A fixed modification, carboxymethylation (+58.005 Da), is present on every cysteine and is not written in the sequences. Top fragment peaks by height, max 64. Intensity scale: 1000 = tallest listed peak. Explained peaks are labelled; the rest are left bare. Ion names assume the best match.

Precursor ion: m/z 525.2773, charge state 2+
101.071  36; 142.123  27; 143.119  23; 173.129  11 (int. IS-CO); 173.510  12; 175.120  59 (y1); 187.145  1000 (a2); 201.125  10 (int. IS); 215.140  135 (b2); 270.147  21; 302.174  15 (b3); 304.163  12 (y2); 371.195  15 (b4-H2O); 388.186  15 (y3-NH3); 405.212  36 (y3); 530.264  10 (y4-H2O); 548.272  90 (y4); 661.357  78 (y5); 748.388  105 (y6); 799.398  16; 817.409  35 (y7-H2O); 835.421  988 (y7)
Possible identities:
  TISSLE(+14.02)TER, highly likely, 90%
PTMs: methylation on E6
Elemental formula: C43H76N12O18
Monoisotopic mass: 1048.5401 Da
Precursor mass error: -0.0 ppm
Share of listed intensity explained: 95%
From protein: Uncharacterized protein (MEDL_48358, A0A8S3TQ41)
Location: 230-238
Observed mass: 1048.540 Da

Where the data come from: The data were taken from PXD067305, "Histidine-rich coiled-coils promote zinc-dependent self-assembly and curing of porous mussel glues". The sample originates from Mytilus edulis. The protein sample was treated with trypsin for digestion. Acquisition instrument: Orbitrap Fusion.